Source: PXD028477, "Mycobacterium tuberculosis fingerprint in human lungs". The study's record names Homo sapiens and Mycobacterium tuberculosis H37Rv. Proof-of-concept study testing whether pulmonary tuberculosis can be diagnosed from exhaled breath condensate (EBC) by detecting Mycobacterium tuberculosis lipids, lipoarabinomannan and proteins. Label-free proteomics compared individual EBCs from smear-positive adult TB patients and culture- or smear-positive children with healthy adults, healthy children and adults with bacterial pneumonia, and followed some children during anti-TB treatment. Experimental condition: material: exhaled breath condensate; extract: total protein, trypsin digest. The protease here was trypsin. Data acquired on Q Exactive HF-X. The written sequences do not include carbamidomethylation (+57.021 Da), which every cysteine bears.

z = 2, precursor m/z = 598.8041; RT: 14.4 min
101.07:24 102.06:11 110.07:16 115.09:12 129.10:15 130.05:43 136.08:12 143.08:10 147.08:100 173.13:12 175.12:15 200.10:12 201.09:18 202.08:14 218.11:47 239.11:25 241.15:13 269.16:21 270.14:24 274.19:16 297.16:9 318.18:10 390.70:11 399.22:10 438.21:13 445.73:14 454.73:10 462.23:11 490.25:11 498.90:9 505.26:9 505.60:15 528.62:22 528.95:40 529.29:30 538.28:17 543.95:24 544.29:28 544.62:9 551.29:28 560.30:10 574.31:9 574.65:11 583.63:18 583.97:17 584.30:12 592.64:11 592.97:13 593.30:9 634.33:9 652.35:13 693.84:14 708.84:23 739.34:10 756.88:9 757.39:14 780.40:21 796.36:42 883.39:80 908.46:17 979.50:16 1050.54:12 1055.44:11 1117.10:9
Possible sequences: {"THQALTQQAAQ": "secure"}
Chemical formula: C49H81N17O18; Calculated monoisotopic mass: 1195.5945 Da; Precursor mass error: -0.8 ppm; Share of listed intensity explained: 38%; Backbone bonds with an ion: 8 of 10; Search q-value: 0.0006; Protein: PspA protein (pspA, P9WHP5); Residues: 40-50; Organism: Mycobacterium tuberculosis; Precursor neutral mass: 1195.594 Da; Specificity: one end was not made by the enzyme; Residues the ladder does not order: T1-H2, Q3-A4
Interpreted peaks: 101.07 -> imm. Q, 110.07 -> imm. H, 130.05 -> y1-NH3, 147.08 -> y1, 200.10 -> y2-H2O, 201.09 -> y2-NH3, 218.11 -> y2, 239.11 -> b2, 390.70 -> b7 2+, 438.21 -> b4, 445.73 -> b8-H2O 2+, 454.73 -> b8 2+, 490.25 -> b9 2+, 551.29 -> b5, 634.33 -> b6-H2O, 652.35 -> b6, 780.40 -> b7, 908.46 -> b8, 979.50 -> b9, 1050.54 -> b10